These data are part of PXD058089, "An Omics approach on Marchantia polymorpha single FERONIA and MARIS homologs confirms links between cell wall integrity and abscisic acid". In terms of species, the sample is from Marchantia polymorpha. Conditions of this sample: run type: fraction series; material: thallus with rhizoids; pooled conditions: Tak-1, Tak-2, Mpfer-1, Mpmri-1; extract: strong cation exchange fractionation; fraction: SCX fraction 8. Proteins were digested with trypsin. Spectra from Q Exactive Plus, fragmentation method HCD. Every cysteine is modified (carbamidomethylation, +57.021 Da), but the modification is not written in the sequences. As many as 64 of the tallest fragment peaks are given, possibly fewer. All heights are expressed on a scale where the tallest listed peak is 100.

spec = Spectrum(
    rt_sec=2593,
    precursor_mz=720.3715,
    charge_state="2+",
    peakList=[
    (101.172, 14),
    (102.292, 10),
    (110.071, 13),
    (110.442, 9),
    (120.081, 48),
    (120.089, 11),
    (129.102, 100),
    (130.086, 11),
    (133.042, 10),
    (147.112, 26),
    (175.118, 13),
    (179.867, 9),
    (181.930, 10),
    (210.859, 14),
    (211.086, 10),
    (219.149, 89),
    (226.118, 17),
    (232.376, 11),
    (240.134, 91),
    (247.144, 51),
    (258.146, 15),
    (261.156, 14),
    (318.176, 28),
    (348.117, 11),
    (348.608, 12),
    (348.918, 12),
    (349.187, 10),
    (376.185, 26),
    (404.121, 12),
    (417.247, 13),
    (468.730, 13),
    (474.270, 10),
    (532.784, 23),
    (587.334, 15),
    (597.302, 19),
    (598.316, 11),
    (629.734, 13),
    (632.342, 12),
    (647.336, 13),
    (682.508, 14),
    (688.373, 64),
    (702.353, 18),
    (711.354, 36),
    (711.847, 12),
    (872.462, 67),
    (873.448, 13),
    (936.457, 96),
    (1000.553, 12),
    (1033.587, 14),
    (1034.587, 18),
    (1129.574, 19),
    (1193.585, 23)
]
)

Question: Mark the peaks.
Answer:
mz,ion
120.081,imm(F)
129.102,y1-H2O
130.086,y1-NH3
147.112,y1
219.149,a2
226.118,int(PQ)
240.134,int(EK-H2O)
247.144,b2
258.146,int(EK)
261.156,y2
318.176,y3
376.185,b3
417.247,y4
468.730,y8²⁺
532.784,y9²⁺
597.302,y10²⁺
688.373,prec-CH4SO²⁺
711.354,y6
711.847,prec-NH3²⁺
872.462,y8-CH4SO
936.457,y8
1000.553,y9-CH4SO
1193.585,y10

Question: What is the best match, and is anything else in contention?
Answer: FVEKPQM(+15.99)FVGNK, probability 0.99

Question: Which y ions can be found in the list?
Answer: y1, y2, y3, y4, y6, y8, y9 and y10.

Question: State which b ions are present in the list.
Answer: b2 and b3.

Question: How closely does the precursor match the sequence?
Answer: The m/z calculates to 720.3712, so the error is +0.4 ppm.